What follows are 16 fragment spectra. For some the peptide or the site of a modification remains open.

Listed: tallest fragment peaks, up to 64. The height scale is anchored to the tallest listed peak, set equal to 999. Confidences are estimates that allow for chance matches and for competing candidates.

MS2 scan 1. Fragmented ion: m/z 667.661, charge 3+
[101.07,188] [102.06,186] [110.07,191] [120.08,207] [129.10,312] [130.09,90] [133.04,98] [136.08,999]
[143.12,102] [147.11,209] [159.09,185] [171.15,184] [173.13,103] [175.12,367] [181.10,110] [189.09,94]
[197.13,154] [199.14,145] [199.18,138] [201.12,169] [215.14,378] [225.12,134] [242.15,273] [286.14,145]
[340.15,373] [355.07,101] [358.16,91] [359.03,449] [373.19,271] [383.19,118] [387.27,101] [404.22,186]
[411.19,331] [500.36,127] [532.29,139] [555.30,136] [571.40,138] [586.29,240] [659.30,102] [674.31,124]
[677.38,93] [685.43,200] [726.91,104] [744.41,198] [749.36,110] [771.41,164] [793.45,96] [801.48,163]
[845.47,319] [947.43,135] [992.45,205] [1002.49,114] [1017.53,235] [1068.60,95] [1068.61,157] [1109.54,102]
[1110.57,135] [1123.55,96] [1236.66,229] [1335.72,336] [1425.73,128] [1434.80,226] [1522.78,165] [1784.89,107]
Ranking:
  SRVENYQDYC[Carbamidomethyl]NALLVR at M+1 (prob. 99%)
Organism: Trypanosoma brucei
Precursor neutral mass: 1999.961 Da (M+1 peak)
Peak assignments:
imm. Y: 136.08
y(1): 175.12
y(7): 845.47
b(5): 586.29
b(8): 992.45
y(6): 685.43
imm. Q: 101.07
imm. E: 102.06
y(5): 571.40
y(4): 500.36
b(6): 749.36
y(3): 387.27
imm. C(cam): 133.04
y(9): 1123.55

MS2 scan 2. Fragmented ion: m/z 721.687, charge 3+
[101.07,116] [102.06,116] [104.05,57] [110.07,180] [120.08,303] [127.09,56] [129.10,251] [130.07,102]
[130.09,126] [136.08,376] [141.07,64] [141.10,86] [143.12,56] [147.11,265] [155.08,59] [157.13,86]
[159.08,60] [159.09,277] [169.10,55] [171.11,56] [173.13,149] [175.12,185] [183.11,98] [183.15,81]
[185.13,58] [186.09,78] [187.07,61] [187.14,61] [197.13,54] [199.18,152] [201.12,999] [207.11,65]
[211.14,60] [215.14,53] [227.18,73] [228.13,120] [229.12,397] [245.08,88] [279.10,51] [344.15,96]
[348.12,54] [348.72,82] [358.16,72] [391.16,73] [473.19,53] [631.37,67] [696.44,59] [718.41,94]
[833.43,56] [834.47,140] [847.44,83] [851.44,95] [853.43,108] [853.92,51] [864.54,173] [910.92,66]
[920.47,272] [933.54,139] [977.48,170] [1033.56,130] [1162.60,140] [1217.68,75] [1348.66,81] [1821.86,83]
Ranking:
  DLIDLDEWEISDSDQLKK at M+1 (prob. 99%)
Organism: Trypanosoma brucei
Precursor neutral mass: 2162.039 Da (M+1 peak)
Peak assignments:
a(2): 201.12
b(2): 229.12
imm. W: 159.09
y(8): 920.47
y(1): 147.11
y(1)-H2O: 129.10
y(10): 1162.60
y(9): 1033.56
y(1)-NH3: 130.09
imm. E: 102.06
imm. Q: 101.07
y(14)(2+): 853.43
DLD internal: 344.15
y(6): 718.41
y(11): 1348.66
LDE internal: 358.16
y(5): 631.37
y(15)(2+): 910.92
y(7): 833.43
DLDE internal: 473.19

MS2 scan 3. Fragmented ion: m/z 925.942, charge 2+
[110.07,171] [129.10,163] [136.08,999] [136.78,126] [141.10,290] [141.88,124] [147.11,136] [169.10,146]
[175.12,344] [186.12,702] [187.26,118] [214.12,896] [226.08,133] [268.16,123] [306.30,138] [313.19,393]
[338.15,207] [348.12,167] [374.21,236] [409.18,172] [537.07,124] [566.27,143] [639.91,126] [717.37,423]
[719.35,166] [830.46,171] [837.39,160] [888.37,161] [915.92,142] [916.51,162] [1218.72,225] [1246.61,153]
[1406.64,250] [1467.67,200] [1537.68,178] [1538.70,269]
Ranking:
  NVVMC[Carbamidomethyl]C[Carbamidomethyl]GLSNDLLAQR at M+1 (prob. 90%)
Organism: Trypanosoma brucei
Precursor neutral mass: 1849.869 Da (M+1 peak)
Peak assignments:
b(2): 214.12
a(2): 186.12
b(3): 313.19
y(1): 175.12
y(12): 1406.64
y(3): 374.21
y(13): 1537.68
y(11): 1246.61

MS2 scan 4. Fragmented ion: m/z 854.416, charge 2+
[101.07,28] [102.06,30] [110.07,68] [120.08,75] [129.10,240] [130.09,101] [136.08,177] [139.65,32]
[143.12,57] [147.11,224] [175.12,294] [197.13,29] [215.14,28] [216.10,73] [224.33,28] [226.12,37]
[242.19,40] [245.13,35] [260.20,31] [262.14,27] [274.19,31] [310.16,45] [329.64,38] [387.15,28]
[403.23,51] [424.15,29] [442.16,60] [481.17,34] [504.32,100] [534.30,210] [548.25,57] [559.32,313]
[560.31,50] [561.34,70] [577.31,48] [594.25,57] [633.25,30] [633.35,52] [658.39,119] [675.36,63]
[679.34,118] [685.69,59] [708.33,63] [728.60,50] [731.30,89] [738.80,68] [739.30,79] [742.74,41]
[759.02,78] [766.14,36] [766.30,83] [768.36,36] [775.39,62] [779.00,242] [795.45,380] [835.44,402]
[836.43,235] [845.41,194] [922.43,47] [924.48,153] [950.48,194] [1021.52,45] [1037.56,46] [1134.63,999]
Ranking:
  EGGDTNPLEHVGVVER (prob. 99%)
Organism: Trypanosoma brucei
Precursor neutral mass: 1706.817 Da
Specificity: one end was not made by the enzyme
Peak assignments:
y(10): 1134.63
y(7): 795.45
y(5): 559.32
y(1): 175.12
precursor-H2O(2+): 845.41
y(8): 924.48
y(6): 658.39
a(3): 216.10
imm. H: 110.07
y(12)(2+): 675.36
b(5)-H2O: 442.16
y(3): 403.23
y(9): 1037.56
a(1): 102.06

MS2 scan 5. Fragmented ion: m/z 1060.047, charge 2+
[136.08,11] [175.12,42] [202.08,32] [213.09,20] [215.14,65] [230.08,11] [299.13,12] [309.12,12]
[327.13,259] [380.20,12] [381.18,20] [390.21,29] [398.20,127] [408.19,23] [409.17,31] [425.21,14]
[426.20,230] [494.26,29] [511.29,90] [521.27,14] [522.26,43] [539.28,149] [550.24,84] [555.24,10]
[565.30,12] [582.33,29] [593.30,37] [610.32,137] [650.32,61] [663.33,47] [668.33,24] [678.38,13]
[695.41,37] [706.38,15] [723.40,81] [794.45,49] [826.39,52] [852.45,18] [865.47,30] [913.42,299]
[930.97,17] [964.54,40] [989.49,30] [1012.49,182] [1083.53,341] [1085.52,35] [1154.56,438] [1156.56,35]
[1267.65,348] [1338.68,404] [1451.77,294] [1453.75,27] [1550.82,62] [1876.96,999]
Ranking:
  EIPN[Deamidated]NVLALAAVSYLC[Carbamidomethyl]SQR (prob. 50%)
  EIPNN[Deamidated]VLALAAVSYLC[Carbamidomethyl]SQR (prob. 45%)
Organism: Trypanosoma brucei
Precursor neutral mass: 2118.079 Da
Peak assignments for the leading candidate:
y(17): 1876.96
y(10): 1154.56
y(12): 1338.68
y(11): 1267.65
y(9): 1083.53
y(7): 913.42
y(13): 1451.77
PN[Deamidated]N internal: 327.13
PN[Deamidated]NV internal: 426.20
y(8): 1012.49
PN[Deamidated]NVL internal: 539.28
PN[Deamidated]NVLA internal: 610.32
y(4): 550.24
a(2): 215.14
b(6)-H2O: 650.32
y(6): 826.39
y(5): 663.33
y(1): 175.12
N[Deamidated]N-CO internal: 202.08
y(3): 390.21
b(6): 668.33
PN[Deamidated] internal: 213.09
b(8): 852.45
imm. Y: 136.08
N[Deamidated]N internal: 230.08

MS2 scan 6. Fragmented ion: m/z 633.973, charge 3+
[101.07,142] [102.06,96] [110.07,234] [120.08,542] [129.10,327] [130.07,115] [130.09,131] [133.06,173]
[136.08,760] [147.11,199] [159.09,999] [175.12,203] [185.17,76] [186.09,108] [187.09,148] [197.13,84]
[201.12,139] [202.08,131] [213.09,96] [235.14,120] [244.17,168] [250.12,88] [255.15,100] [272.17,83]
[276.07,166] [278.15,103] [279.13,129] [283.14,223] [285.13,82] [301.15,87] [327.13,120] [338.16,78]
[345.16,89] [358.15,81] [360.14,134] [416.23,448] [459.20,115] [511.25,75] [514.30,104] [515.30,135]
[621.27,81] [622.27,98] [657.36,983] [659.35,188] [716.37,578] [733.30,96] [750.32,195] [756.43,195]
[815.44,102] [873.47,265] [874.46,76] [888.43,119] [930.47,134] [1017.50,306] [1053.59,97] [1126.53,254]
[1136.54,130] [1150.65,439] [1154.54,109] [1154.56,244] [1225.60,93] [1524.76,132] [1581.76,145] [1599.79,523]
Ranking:
  GGWGQLFHSDVGGSVGS[Formyl]PK (prob. 20%)
  GGWGQLFHSDVGGS[Formyl]VGSPK (prob. 20%)
Precursor neutral mass: 1898.897 Da
Peak assignments for the leading candidate:
imm. W: 159.09
y(8): 716.37
imm. F: 120.08
y(16): 1599.79
y(1)-H2O: 129.10
y(11): 1017.50
imm. H: 110.07
y(1): 147.11
y(2): 244.17
y(16)-H2O: 1581.76
imm. Q: 101.07
y(10): 930.47
y(15)-H2O: 1524.76
y(1)-NH3: 130.09
GGS internal: 202.08
y(12)-H2O: 1136.54
y(12): 1154.54
VGGS internal: 301.15
b(4): 358.15

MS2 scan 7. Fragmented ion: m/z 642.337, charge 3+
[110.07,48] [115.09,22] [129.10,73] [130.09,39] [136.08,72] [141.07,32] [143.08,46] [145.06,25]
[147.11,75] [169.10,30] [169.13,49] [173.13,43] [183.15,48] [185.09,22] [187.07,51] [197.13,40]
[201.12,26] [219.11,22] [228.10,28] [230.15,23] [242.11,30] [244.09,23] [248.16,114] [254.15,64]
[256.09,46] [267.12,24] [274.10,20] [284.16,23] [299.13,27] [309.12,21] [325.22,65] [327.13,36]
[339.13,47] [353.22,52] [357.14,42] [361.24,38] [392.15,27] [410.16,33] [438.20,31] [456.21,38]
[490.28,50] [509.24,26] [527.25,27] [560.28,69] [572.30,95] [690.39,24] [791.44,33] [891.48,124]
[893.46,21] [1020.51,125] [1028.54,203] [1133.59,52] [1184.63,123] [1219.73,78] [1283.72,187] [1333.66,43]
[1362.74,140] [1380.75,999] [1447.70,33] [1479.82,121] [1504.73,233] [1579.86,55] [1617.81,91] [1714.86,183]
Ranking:
  AN[Deamidated]GTTVPVGVHTSNVEITK (prob. 98%)
Precursor neutral mass: 1923.989 Da
Peak assignments:
y(13): 1380.75
y(9): 1028.54
y(13)-H2O: 1362.74
y(8): 891.48
y(11): 1184.63
y(14): 1479.82
y(2): 248.16
y(1): 147.11
y(1)-H2O: 129.10
PVG internal: 254.15
VPVG internal: 353.22
b(2): 187.07
PVGVH internal: 490.28
VP-CO internal: 169.13
imm. H: 110.07
N[Deamidated]GT-H2O internal: 256.09
TV-CO internal: 173.13
VP internal: 197.13
y(1)-NH3: 130.09
y(3): 361.24
b(4)-H2O: 327.13
b(6)-H2O: 527.25
TV internal: 201.12
y(2)-H2O: 230.15
b(3): 244.09
N[Deamidated]GT internal: 274.10

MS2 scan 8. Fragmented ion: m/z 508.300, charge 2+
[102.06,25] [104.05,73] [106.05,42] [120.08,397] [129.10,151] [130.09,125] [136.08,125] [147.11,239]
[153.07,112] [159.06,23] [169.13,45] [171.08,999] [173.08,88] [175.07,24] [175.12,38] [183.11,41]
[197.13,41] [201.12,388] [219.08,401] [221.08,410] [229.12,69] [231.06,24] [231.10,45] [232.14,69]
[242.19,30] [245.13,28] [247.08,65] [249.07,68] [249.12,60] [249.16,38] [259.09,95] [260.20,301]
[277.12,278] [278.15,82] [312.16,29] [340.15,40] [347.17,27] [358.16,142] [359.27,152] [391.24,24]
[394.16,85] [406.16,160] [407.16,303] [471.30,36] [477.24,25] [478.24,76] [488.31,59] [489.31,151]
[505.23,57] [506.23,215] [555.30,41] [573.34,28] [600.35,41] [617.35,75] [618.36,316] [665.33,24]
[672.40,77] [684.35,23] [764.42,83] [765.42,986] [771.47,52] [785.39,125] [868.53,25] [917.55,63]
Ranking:
  FPVVLLN[Deamidated]GR (prob. 85%)
Organism: Trypanosoma brucei
Precursor neutral mass: 1014.585 Da
Peak assignments:
imm. F: 120.08
y(6): 672.40
y(2): 232.14
y(7): 771.47
y(1): 175.12
b(2): 245.13
y(5): 573.34
y(3): 347.17
y(8): 868.53

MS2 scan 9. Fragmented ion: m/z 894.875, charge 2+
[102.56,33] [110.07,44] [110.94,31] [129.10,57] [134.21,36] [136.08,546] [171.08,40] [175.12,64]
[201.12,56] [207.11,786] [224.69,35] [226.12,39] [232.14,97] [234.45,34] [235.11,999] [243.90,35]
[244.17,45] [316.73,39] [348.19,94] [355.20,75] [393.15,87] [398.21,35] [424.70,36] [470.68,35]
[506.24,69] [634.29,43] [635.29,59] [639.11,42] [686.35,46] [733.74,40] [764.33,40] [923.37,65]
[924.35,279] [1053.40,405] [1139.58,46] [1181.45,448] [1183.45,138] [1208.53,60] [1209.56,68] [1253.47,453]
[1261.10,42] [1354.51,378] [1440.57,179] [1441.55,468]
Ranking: unassigned
Precursor neutral mass: 1787.735 Da

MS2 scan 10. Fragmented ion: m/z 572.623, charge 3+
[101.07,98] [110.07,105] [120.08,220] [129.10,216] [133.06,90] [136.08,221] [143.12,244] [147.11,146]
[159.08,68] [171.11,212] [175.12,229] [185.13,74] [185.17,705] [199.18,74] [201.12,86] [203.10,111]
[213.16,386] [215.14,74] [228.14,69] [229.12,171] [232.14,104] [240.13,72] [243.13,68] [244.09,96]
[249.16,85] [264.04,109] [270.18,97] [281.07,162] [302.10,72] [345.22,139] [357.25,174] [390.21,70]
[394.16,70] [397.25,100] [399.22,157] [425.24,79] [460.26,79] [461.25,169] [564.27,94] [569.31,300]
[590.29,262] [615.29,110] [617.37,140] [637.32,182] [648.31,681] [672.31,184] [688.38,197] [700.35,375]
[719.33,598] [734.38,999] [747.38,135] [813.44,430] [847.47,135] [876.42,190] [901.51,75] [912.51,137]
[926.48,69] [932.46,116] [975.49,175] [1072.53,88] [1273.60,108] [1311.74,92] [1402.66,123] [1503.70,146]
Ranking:
  VLTEGGSC[Carbamidomethyl]VLMSHLGR (prob. 99%)
Precursor neutral mass: 1714.847 Da
Peak assignments:
a(2): 185.17
y(7): 813.44
b(2): 213.16
y(6): 700.35
y(5): 569.31
y(1): 175.12
y(12)(2+): 637.32
y(14): 1503.70
y(3): 345.22
y(8): 912.51
y(13): 1402.66
y(12): 1273.60
imm. H: 110.07
y(2): 232.14
EGG internal: 244.09
y(9): 1072.53
b(4)-H2O: 425.24

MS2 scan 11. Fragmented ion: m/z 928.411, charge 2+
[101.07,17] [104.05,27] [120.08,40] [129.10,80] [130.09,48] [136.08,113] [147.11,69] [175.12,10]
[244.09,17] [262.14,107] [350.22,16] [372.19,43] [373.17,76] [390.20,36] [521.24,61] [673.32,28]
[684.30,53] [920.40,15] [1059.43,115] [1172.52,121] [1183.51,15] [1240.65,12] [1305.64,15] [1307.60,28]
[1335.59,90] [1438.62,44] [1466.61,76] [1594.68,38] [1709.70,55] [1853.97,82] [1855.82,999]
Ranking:
  C[Pyro-carbamidomethyl]YPIRPC[Carbamidomethyl]EIYMQDK (prob. 70%)
Precursor neutral mass: 1854.807 Da
Peak assignments:
precursor: 1855.82
b(9): 1172.52
b(8): 1059.43
imm. Y: 136.08
y(2): 262.14
b(10): 1335.59
y(1)-H2O: 129.10
y(3)-NH3: 373.17
b(11): 1466.61
y(1): 147.11
y(4): 521.24
b(13): 1709.70
y(5): 684.30
y(1)-NH3: 130.09
a(11): 1438.62
y(3)-H2O: 372.19
b(12): 1594.68
y(3): 390.20
a(10): 1307.60
b(5): 673.32
imm. M: 104.05
imm. Q: 101.07
QD internal: 244.09
y(9): 1183.51

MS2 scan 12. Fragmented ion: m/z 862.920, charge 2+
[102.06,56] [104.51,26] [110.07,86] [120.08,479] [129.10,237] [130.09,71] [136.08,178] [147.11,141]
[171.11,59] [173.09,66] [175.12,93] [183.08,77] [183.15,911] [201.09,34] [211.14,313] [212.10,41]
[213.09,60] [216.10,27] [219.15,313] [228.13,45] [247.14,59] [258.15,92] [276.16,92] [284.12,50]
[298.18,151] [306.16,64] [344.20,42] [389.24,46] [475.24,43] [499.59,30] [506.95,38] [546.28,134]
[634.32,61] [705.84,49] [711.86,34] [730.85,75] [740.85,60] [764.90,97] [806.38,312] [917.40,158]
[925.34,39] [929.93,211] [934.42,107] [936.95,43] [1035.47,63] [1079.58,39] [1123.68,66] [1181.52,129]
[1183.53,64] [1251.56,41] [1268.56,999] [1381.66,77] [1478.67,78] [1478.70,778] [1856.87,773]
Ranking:
  FVPISGW[Trp->Kynurenin]QGDNMIEK (prob. 90%)
Precursor neutral mass: 1723.825 Da
Peak assignments:
y(11): 1268.56
PI-CO internal: 183.15
y(13): 1478.70
imm. F: 120.08
PI internal: 211.14
a(2): 219.15
y(7): 806.38
y(1)-H2O: 129.10
y(8)-NH3: 917.40
PIS internal: 298.18
y(1): 147.11
y(10): 1181.52
y(8): 934.42
y(2)-H2O: 258.15
y(2): 276.16
y(12): 1381.66
y(13)-H2O(2+): 730.85
y(1)-NH3: 130.09
y(5): 634.32
b(2): 247.14
imm. E: 102.06
y(3): 389.24
b(3): 344.20

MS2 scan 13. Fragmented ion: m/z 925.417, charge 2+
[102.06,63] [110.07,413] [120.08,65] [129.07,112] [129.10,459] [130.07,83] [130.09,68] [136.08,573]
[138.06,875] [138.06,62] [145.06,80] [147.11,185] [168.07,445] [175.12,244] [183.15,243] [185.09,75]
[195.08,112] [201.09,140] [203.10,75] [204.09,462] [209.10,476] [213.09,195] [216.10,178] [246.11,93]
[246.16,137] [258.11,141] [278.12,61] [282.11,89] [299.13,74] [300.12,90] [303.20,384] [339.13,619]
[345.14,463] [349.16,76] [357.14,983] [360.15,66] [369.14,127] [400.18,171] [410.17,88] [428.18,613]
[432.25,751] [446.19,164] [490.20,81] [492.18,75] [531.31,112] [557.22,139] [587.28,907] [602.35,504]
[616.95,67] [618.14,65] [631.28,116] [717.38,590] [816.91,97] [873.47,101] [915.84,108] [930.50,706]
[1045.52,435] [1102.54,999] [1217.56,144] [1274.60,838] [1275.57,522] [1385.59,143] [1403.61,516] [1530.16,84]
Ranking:
  ETSGAEGDGN[Deamidated]GGVDAVEGVK at M+1 (prob. 90%)
Organism: Trypanosoma brucei
Precursor neutral mass: 1848.819 Da (M+1 peak)
Peak assignments:
y(12): 1102.54
b(4)-H2O: 357.14
y(14): 1274.60
y(4): 432.25
y(10): 930.50
b(5)-H2O: 428.18
y(7): 717.38
y(15): 1403.61
y(6): 602.35
SGAE internal: 345.14
y(1)-H2O: 129.10
y(11): 1045.52
y(3): 303.20
b(2)-H2O: 213.09
y(1): 147.11
SGA internal: 216.10
b(5): 446.19
y(13): 1217.56
GAE internal: 258.11
AE internal: 201.09
b(6)-H2O: 557.22
GA internal: 129.07
y(5): 531.31
y(9): 873.47
TSG internal: 246.11
b(3)-H2O: 300.12
SG internal: 145.06
a(2): 203.10
y(1)-NH3: 130.09
a(1): 102.06

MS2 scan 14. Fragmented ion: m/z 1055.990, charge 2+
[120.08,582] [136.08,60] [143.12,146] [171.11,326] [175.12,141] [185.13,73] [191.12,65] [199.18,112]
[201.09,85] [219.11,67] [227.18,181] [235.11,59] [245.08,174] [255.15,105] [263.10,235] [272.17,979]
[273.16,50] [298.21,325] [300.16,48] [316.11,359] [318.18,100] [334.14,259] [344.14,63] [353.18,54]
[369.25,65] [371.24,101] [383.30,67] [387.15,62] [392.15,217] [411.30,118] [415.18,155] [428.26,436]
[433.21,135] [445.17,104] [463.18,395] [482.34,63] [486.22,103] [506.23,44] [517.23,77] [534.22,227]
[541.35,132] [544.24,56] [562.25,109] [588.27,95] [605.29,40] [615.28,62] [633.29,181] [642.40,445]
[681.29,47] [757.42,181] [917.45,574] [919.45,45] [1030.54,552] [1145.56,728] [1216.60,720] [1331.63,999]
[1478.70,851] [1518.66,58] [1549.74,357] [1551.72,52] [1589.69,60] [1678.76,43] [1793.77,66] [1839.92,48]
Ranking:
  TISMEALPNVDYEKASYR and an aluminium ion in place of three protons (+23.958 Da), position not fixed by the fragments (prob. 40%)
Precursor neutral mass: 2109.965 Da
Peak assignments:
y(12): 1478.70
y(13): 1549.74
b(6): 633.29
y(1): 175.12
b(4): 433.21
b(5): 562.25
b(6)-H2O: 615.28
imm. Y: 136.08
b(5)-H2O: 544.24
y(14): 1678.76
a(6): 605.29

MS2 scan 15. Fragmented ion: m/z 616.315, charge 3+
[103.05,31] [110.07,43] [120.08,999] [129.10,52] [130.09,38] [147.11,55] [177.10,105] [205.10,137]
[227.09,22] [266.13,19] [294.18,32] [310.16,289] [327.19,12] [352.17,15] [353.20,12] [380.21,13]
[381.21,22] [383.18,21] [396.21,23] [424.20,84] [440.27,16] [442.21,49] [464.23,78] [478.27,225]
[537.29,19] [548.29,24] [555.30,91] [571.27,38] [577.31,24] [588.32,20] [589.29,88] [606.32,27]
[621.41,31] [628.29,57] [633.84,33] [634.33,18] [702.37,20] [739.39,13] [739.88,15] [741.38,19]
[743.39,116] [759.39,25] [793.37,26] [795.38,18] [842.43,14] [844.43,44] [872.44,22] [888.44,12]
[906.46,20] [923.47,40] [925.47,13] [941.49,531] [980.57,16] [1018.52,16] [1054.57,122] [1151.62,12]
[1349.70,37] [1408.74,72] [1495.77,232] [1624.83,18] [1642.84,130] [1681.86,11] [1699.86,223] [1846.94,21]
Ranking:
  FGFSK[Biotin]LPTHQPSFK (prob. 90%)
Organism: Trypanosoma brucei
Precursor neutral mass: 1845.923 Da
Peak assignments:
imm. F: 120.08
y(8): 941.49
y(11): 1495.77
y(4): 478.27
y(13): 1699.86
b(2): 205.10
y(12): 1642.84
y(9): 1054.57
y(6): 743.39
a(2): 177.10
SK[Biotin]L internal: 555.30
y(5)-NH3: 589.29
SK[Biotin]-H2O internal: 424.20
PTHQ internal: 464.23
y(10): 1408.74
y(1): 147.11
y(1)-H2O: 129.10
SK[Biotin] internal: 442.21
y(7): 844.43
imm. H: 110.07
y(8)-H2O: 923.47
y(1)-NH3: 130.09
y(2): 294.18
y(5): 606.32
b(5): 793.37
y(12)(3+): 548.29
y(3): 381.21
precursor: 1846.94
y(5)-H2O: 588.32
FSK[Biotin]L internal: 702.37
b(6): 906.46
HQ internal: 266.13
SK[Biotin]L-H2O internal: 537.29
y(12)-H2O: 1624.83
b(3): 352.17
y(11)-NH3(2+): 739.88
y(11)-H2O(2+): 739.39
b(6)-H2O: 888.44
y(13)-H2O: 1681.86

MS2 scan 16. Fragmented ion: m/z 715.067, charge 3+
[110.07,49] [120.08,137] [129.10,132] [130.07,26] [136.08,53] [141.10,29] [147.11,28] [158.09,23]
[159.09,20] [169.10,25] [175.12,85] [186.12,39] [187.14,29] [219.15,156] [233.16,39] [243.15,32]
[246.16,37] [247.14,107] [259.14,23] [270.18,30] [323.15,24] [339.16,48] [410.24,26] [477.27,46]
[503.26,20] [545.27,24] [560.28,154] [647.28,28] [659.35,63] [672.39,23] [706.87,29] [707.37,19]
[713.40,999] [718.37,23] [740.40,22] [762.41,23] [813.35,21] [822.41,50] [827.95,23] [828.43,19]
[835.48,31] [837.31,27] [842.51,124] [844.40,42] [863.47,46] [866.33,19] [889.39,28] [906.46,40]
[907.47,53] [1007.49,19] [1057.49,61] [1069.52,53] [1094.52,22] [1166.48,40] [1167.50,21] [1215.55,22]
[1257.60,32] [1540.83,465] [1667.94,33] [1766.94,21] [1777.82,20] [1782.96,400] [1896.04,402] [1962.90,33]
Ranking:
  FVIGGKPVVYEGRPENRPK at M+1 (prob. 90%)
Organism: Trypanosoma brucei
Precursor neutral mass: 2142.179 Da (M+1 peak)
Peak assignments:
y(13): 1540.83
y(17): 1896.04
y(16): 1782.96
a(2): 219.15
imm. F: 120.08
y(1)-H2O: 129.10
b(2): 247.14
imm. Y: 136.08
y(15)(2+): 863.47
y(8)(2+): 477.27
GK internal: 186.12
GGK internal: 243.15
VIG internal: 270.18
y(1): 147.11

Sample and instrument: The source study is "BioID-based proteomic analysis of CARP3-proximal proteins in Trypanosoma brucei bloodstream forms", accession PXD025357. Taxon: Trypanosoma brucei. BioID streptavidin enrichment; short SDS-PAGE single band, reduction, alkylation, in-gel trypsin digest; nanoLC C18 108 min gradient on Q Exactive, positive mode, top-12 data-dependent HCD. Cleaved with trypsin. Data acquired on Q Exactive. The software merged each recognised isotope cluster into one peak at charge 1.